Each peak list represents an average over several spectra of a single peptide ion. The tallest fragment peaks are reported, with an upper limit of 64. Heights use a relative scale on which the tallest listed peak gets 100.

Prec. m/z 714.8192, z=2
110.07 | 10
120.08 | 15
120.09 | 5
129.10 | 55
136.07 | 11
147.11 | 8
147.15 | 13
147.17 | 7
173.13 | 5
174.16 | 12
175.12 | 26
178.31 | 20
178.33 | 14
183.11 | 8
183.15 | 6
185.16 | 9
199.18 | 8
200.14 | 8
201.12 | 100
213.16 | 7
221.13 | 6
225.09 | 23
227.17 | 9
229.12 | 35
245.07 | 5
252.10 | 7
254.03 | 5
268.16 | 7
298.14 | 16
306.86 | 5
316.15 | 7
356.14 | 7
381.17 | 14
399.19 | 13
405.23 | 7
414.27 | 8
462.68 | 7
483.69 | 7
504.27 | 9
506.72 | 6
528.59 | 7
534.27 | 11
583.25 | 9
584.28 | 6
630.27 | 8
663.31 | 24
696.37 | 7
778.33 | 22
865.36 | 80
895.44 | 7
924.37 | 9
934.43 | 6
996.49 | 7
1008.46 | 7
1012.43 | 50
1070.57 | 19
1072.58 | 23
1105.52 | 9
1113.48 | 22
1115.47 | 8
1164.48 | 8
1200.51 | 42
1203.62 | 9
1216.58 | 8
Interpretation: DLSTFSDEEVMR, confident, 99%
Calculated mass: 1427.6239 Da
Share of listed intensity explained: 50%
Cleavages seen: 9 of 11
Organism: Escherichia coli
Identified fragments:
mz,ion
175.12,y1
405.23,y3
534.27,y4
663.31,y5
778.33,y6
865.36,y7
1012.43,y8
506.72,y8(2+)
1113.48,y9
1200.51,y10
229.12,b2
316.15,b3
298.14,b3-H2O
399.19,b4-H2O
201.12,a2
245.07,int DE
120.08,Imm-F

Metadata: Species: Escherichia coli. Method used for fragmentation: HCD.